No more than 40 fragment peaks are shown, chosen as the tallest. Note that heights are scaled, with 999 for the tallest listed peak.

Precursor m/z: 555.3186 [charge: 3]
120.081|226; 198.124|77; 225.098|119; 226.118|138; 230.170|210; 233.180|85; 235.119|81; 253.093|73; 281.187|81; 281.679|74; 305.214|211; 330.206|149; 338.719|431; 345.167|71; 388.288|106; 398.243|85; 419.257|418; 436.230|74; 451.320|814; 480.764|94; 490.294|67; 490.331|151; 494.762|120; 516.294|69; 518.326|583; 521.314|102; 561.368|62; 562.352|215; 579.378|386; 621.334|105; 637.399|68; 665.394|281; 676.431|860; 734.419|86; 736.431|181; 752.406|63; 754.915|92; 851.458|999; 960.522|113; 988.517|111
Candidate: [TMTpro]-NVFADHPQK[TMTpro] (very high)
Intensity explained: 83%
Bond coverage: 8 of 8
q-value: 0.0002
Protein: AMSH-like protease (Stambpl1, M0RA63)
Residues: 237-245
Residues whose order the peaks leave open: none
Annotation: 851.458 = b5 | 676.431 = y3 | 451.320 = y1 | 518.326 = b2 | 338.719 = y3(2+) | 419.257 = b1 | 579.378 = y2 | 665.394 = b3 | 120.081 = F immonium | 562.352 = y2-NH3 | 305.214 = whole tag | 736.431 = b4 | 490.331 = a2 | 330.206 = y3-NH3(2+) | 226.118 = int(PQ) | 494.762 = b6(2+) | 225.098 = int(DH-CO) | 960.522 = a6 | 988.517 = b6 | 235.119 = int(HP) | 198.124 = int(PQ-CO) | 281.679 = y2-NH3(2+) | 253.093 = int(DH) | 637.399 = a3 | 561.368 = y2-H2O

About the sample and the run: Sample organism: Rattus norvegicus. Protein digestion was performed with trypsin. Spectra were recorded on Orbitrap Fusion using HCD fragmentation.